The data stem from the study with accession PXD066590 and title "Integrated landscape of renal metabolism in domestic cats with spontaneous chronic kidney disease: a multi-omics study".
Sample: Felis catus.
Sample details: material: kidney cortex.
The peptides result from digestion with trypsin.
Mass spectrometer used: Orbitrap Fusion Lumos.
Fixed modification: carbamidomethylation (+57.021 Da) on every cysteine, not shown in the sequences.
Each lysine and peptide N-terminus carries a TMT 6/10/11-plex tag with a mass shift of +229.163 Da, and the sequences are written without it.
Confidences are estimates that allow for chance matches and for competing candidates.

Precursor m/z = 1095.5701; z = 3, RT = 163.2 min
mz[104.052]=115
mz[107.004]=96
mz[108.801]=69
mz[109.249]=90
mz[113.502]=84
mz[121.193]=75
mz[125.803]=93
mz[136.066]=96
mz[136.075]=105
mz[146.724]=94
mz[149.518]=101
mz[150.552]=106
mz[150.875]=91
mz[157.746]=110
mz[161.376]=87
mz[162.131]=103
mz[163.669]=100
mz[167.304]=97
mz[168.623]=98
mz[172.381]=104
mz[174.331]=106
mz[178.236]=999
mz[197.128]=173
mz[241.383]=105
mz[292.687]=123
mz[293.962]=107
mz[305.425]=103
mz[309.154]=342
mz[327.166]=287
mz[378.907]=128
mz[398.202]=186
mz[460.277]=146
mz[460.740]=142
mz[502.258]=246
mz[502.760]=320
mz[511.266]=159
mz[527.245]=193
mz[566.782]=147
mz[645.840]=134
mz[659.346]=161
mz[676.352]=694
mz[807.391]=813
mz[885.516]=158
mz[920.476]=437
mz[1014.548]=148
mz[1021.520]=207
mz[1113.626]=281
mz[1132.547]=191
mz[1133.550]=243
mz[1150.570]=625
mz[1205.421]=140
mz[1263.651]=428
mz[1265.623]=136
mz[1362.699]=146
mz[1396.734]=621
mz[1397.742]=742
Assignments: 659.346 [y5], 885.516 [y7 +LL], 1014.548 [y8 +E], 1113.626 [y9 +V], 1396.734 [y12 +PAD], 460.277 [b2 +VM], 676.352 [b4 +SE], 807.391 [b5 +M], 920.476 [b6 +L], 1021.520 [b7 +T], 1150.570 [b8 +E], 1263.651 [b9 +L], 1362.699 [b10 +V], 1132.547 [b8-H2O], 197.128 [internal VP], 309.154 [internal PTQ-H2O], 327.166 [internal PTQ], 398.202 [internal PTQA], 527.245 [internal PTQAE], 104.052 [imm. M], 1133.550 [b8-H2O iso1], 1397.742 [y12 iso1]
Putative IDs:
#1 VMSEMLTELVPTQAEPADVELLQELNR, near certain
Elemental formula: C139[13C]4H239N34[15N]O48S2; Theoretical neutral mass: 3283.6883 Da; Precursor mass error: +0.1 ppm; Explained intensity: 60%; Cleavages seen: 13 of 26; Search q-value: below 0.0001; Protein: Target of myb1 membrane trafficking protein (TOM1, A0ABI7Z3R3); Position in protein: 233-259; Organism: Felis catus; Order not fixed by the main ion series: V1-M2, S3-E4, P11-E15, P16-D18, Q23-R27